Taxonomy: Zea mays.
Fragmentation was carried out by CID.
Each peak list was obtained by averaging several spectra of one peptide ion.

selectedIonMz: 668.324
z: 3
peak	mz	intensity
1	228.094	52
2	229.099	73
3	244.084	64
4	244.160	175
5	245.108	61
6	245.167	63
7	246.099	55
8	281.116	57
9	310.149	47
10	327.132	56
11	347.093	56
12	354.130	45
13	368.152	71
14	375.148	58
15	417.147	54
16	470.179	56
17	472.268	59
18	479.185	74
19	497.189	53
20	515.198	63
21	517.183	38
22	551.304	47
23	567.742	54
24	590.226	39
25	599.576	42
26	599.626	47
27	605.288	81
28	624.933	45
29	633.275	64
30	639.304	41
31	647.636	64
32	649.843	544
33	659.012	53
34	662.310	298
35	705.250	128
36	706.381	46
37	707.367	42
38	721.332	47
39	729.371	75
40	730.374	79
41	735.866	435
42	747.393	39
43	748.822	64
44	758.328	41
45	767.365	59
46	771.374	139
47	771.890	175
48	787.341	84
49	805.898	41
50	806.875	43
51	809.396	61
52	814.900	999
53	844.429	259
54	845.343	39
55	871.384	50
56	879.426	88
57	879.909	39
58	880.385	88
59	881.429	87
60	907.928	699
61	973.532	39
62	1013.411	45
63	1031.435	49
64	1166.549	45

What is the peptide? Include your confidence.
STGESAGDPTQKPTSSLDPK
P(correct): 99%

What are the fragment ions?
{"y2+": 244.160, "y4+": 472.268, "y7+": 747.393, "y8+": 844.429, "y12++": 649.843, "y13++": 707.367, "y14++": 735.866, "y15++": 771.374, "y16++": 814.900, "y17++": 879.426, "y18++": 907.928, "y19+++": 639.304, "b3+": 246.099, "b4+": 375.148, "b7+": 590.226, "b8+": 705.250, "b11+": 1031.435, "b18++": 880.385, "y7-H2O+": 729.371, "y7-NH3+": 730.374, "y16-H2O++": 805.898, "b3-H2O+": 228.094, "b6-H2O+": 515.198, "b11-H2O+": 1013.411, "b18-H2O++": 871.384, "p-H2O+++": 662.310, "y2+ isotope": 245.167}